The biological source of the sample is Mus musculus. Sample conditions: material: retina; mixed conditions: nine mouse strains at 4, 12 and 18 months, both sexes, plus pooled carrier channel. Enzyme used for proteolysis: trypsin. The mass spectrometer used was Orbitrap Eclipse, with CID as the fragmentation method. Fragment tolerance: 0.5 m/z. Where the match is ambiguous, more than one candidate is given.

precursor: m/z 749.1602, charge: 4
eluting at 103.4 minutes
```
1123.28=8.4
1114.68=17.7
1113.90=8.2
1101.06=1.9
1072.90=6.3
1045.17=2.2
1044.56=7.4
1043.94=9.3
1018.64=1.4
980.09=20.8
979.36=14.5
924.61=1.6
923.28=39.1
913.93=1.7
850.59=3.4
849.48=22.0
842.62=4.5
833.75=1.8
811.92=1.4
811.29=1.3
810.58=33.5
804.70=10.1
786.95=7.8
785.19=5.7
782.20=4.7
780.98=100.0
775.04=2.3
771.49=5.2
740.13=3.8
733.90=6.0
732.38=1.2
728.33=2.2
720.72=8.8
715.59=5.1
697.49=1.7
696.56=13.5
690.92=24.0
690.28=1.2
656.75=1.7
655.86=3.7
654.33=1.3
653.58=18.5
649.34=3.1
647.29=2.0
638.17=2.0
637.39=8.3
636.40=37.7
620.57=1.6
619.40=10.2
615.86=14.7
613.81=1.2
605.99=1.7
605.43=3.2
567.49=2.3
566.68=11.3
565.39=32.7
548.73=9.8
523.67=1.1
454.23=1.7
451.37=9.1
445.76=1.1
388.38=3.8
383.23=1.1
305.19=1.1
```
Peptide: [+304.2071]-EDDK[+304.2071]LTEEEFIEGTLANK[+304.2071]
Match confidence: 99%
Mods: a TMTpro tag on the N-terminus, a TMTpro tag on K4 and a TMTpro tag on K18
Formula: C113[13C]21H216N24[15N]6O45
Mass error: +1.8 ppm
Share of listed intensity explained: 39%
Protein's organism: Mus musculus
Order not shown by the fragments: E1-K4
Matched peaks: 451.37 [y1], 565.39 [y2], 636.40 [y3], 842.62 [y12++], 548.73 [b4++], 605.43 [b5++], 655.86 [b6++], 720.72 [b7++], 785.19 [b8++], 849.48 [b9++], 923.28 [b10++], 979.36 [b11++], 1043.94 [b12++], 1072.90 [b13++], 1123.28 [b14++], 619.40 [y3-NH3], 620.57 [y3-NH3 M+1], 637.39 [y3 M+1]